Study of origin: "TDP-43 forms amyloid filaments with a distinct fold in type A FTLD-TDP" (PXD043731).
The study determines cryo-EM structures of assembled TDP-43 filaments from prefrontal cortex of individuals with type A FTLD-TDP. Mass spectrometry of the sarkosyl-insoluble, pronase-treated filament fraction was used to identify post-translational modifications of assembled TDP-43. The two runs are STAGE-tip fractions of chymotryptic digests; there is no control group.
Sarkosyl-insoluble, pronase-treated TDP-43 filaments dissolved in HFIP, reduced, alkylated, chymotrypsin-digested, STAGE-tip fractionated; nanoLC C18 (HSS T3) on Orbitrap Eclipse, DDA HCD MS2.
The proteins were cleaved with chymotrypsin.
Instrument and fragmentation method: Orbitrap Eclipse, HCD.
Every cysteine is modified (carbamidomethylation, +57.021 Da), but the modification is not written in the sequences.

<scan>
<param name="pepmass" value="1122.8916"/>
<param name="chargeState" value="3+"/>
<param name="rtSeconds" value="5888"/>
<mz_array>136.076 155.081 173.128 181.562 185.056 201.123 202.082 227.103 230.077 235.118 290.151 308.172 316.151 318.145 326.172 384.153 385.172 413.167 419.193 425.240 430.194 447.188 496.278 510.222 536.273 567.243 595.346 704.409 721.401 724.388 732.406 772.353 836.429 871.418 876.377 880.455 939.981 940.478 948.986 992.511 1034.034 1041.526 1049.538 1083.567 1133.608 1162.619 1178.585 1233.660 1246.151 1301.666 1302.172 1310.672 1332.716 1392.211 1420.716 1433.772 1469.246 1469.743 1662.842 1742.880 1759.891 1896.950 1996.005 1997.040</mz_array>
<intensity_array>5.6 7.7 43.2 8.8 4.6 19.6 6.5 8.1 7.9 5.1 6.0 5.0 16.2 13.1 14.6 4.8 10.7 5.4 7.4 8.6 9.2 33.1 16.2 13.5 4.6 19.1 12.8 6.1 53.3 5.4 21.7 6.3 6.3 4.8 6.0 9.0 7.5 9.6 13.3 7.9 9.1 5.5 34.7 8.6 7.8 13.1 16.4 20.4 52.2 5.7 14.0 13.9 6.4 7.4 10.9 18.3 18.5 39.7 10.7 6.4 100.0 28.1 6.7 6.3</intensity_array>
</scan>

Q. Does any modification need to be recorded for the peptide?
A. None to report.

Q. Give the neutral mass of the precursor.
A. Neutral mass: 3365.653 Da; formula: (m/z − 1.00728) × 3.

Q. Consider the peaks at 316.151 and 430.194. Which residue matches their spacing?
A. The spacing of 114.043 matches asparagine (N), whose residue mass is 114.043.

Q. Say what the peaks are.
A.
136.08  imm(Y)
155.08  int(PG)
173.13  a2
201.12  b2
202.08  int(DN-CO)
227.10  int(EP)
230.08  int(DN)
235.12  int(HP)
308.17  int(AVH)
316.15  b3
318.15  int(PGY)
326.17  int(PEV)
384.15  int(DNPG)
413.17  b4-NH3
425.24  int(PEVV)
430.19  b4
447.19  int(PGYE)
496.28  int(PEVVA)
510.22  b5-NH3
567.24  b6-NH3
595.35  int(PEVVAV)
721.40  y6
836.43  y7
876.38  b8
880.46  y18++
939.98  y19-H2O++
940.48  y19-NH3++
948.99  y19++
992.51  y9
1034.03  y21++
1049.54  y10
1083.57  y22++
1162.62  y11
1233.66  y12
1246.15  y25++
1301.67  y26-H2O++
1302.17  y26-NH3++
1310.67  y26++
1332.72  y13
1392.21  y27++
1420.72  y28++
1433.77  y14
1469.25  y29++
1469.74  y29++ isotope
1662.84  y17
1742.88  y18-NH3
1759.89  y18
1896.95  y19
1996.01  y20

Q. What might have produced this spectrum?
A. SIDNPGYEPEVVAVHPGGDTVAIGGVDGNVRLY (99%)

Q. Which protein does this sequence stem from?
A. WD repeat-containing protein 1 (WDR1, O75083), residues 440 to 472.